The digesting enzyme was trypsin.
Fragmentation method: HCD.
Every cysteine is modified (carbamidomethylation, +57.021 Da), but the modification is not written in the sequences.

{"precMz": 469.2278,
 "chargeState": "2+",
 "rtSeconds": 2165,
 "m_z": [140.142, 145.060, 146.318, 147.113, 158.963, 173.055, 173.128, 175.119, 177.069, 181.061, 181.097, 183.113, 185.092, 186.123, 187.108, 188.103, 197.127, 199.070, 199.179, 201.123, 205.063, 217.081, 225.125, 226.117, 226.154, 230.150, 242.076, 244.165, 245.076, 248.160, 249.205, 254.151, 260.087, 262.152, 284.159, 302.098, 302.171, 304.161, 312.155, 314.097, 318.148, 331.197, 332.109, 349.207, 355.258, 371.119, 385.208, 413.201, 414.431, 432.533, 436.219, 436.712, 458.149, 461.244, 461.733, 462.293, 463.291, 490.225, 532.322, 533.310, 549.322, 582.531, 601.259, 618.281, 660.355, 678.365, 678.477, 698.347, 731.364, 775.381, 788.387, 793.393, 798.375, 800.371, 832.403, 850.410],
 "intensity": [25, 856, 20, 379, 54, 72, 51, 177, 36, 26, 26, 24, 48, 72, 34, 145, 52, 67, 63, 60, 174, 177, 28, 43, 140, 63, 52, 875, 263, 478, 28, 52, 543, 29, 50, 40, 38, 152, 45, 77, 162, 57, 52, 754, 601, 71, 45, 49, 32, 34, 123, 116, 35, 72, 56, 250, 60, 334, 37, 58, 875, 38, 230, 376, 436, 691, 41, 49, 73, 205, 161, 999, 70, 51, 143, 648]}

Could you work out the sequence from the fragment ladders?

In neutral form, the 2+ precursor at m/z 469.2278 has a mass of 936.441 Da.

The y series is read from the C-terminus and starts from water plus a proton (19.018):
y1 147.113: +128.095 = K
y2 248.160: +101.047 = T
y3 349.207: +101.047 = T
y4 462.293: +113.086 = L/I
y5 549.322: +87.029 = S
y6 678.365: +129.043 = E
y7 793.393: +115.028 = D
y8 850.410: +57.017 = G
Delta (MH+ - last y): 87.04 = S

Start at 1.007 (a proton) and follow the b series from the N-terminus:
b2 145.060: +144.053 = tentatively G + S, order unknown
b3 260.087: +115.027 = D

The peptide in the match is SGDESLTTK, at 936.440 Da by calculation. Caveat: nothing in these steps tells L from I.

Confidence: 0.99
Annotation: 145.06 = b2, 147.11 = y1, 173.06 = internal GD, 173.13 = internal SL-CO, 183.11 = internal SL-H2O, 199.07 = internal ES-H2O, 201.12 = internal SL, 217.08 = internal ES, 230.15 = y2-H2O, 242.08 = b3-H2O, 245.08 = internal DE, 248.16 = y2, 260.09 = b3, 284.16 = internal SLT-H2O, 302.10 = internal GDE, 302.17 = internal SLT, 314.10 = internal DES-H2O, 331.20 = y3-H2O, 332.11 = internal DES, 349.21 = y3, 371.12 = b4-H2O, 458.15 = b5-H2O, 462.29 = y4, 549.32 = y5, 660.36 = y6-H2O, 678.37 = y6, 775.38 = y7-H2O, 793.39 = y7, 832.40 = y8-H2O, 850.41 = y8
Further peaks fit a co-eluting peptide: M[Oxidation]GLQGEER (2+), giving 175.12 = y1, 205.06 = b2, 304.16 = y2, 318.15 = b3, 490.23 = y4, 618.28 = y5, 731.36 = y6, 788.39 = y7